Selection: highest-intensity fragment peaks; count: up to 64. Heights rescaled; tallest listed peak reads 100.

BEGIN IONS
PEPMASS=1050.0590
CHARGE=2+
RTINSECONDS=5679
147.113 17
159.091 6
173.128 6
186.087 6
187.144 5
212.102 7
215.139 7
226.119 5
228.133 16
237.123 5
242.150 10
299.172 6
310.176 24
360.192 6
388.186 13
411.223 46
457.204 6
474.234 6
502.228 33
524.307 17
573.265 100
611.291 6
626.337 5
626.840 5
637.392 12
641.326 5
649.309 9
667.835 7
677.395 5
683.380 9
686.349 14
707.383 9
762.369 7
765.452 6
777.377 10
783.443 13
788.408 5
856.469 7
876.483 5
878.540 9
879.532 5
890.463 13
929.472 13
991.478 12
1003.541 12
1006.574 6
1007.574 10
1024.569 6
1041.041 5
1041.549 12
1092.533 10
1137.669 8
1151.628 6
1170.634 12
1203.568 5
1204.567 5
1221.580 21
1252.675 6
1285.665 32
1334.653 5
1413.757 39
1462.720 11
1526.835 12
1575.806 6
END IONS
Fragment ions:
- b5, 573.265
- y3, 411.223
- y11, 1413.757
- b4, 502.228
- y10, 1285.665
- y2, 310.176
- b10, 1221.580
- y4, 524.307
- y1, 147.113
- int(IN), 228.133
- b6, 686.349
- b3, 388.186
- b8, 929.472
- y12, 1526.835
- y9, 1170.634
- y5, 637.392
- precursor-NH3++, 1041.549
- b12, 1462.720
- b9, 1092.533
- y8, 1007.574
- int(LQ), 242.150
- y11++, 707.383
- y7, 878.540
- y14++, 856.469
- b11++, 667.835
- int(IT), 215.139
- b13, 1575.806
- a3, 360.192
- b10++, 611.291
- y6, 765.452
- a4, 474.234
- int(INA), 299.172
- int(NA), 186.087
- b11, 1334.653
- precursor-H2O++, 1041.041
- b13++, 788.408
- b10-H2O M+1, 1204.567
- b10-H2O, 1203.568
- int(IT-CO), 187.144
Proposed peptide: [Gln->pyro-Glu]-QYINAIKDYELQLITYK (99%)
Modified residues: cyclisation to pyroglutamate on the N-terminus
Molecular formula: C99H151N21O29
Calculated mass: 2098.0987 Da
Share of listed intensity explained: 76%
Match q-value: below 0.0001
Species: Mus musculus
Precursor neutral mass: 2098.103 Da
Order not fixed by the main ion series: Q1-I3

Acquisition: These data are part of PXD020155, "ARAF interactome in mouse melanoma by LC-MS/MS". This sample is of Mus musculus origin. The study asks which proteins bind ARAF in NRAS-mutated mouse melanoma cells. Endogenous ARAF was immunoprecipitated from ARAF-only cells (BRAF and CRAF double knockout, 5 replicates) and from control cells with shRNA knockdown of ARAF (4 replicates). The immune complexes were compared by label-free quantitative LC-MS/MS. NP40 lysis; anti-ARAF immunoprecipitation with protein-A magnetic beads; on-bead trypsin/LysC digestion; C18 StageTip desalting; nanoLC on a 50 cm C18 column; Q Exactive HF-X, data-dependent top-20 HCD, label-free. The sample: strain: NRAS-mutated mouse melanoma cells; material: cultured melanoma cells; medium: HAM F-12 with 10% fetal bovine serum; extract: anti-ARAF immunoprecipitation, on-bead tryptic digest. Digested with trypsin. For these measurements the instrument was Q Exactive HF-X and fragmentation was done by HCD.